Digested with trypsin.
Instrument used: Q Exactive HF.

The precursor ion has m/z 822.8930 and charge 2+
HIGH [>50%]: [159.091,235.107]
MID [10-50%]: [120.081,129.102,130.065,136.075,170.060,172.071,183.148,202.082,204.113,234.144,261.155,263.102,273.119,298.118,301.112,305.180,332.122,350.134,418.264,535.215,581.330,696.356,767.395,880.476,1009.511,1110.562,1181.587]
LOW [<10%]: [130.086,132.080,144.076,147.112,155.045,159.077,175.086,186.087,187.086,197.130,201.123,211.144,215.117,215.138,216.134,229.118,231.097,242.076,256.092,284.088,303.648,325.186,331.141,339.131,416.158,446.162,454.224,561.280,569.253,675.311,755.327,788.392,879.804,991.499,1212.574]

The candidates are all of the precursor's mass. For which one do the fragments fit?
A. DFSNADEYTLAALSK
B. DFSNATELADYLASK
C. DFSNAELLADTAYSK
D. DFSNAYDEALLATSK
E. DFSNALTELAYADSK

B, i.e. DFSNATELADYLASK.

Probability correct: 99%
Matched peaks:
- 120.081: immonium F
- 129.102: y1-H2O+
- 130.086: y1-NH3+
- 136.075: immonium Y
- 147.112: y1+
- 159.077: internal AS
- 186.087: internal NA
- 202.082: internal SN
- 216.134: y2-H2O+
- 231.097: internal TE
- 234.144: y2+
- 235.107: a2+
- 263.102: b2+
- 273.119: internal SNA
- 305.180: y3+
- 332.122: b3-H2O+
- 350.134: b3+
- 418.264: y4+
- 446.162: b4-H2O+
- 535.215: b5+
- 581.330: y5+
- 696.356: y6+
- 767.395: y7+
- 880.476: y8+
- 991.499: y9-H2O+
- 1009.511: y9+
- 1110.562: y10+
- 1181.587: y11+